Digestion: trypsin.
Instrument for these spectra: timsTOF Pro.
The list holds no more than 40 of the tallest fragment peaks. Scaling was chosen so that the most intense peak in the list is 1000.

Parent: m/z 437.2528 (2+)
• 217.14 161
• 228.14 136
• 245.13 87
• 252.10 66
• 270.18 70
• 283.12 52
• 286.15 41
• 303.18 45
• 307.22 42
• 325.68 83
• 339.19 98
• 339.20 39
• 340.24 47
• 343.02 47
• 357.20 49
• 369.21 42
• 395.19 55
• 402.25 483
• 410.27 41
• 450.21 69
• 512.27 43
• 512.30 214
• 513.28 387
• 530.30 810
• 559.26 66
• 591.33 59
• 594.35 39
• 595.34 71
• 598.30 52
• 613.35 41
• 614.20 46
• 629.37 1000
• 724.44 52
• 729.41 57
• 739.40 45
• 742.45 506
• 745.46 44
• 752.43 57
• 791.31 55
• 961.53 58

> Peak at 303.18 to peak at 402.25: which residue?
The two peaks differ by 99.07; this matches valine (V), residue mass 99.07.

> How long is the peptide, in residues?
The peptide has 7 residues.

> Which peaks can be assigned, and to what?
mz,ion
303.18,y_2 +QR
402.25,y_3 +V
530.30,y_4 +Q
629.37,y_5 +V
742.45,y_6 +L
245.13,b_2 +ML
286.15,y_2-NH3
512.30,y_4-H2O
513.28,y_4-NH3
217.14,a_2

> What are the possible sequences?
MLVQVQR (0.99)

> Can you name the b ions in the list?
b2.

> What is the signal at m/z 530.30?
The annotation at m/z 530.30 is y_4, which stands for the last 4 residues (QVQR), charge 1+.

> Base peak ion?
The annotation at m/z 629.37 is y_5, which stands for the last 5 residues (VQVQR), charge 1+.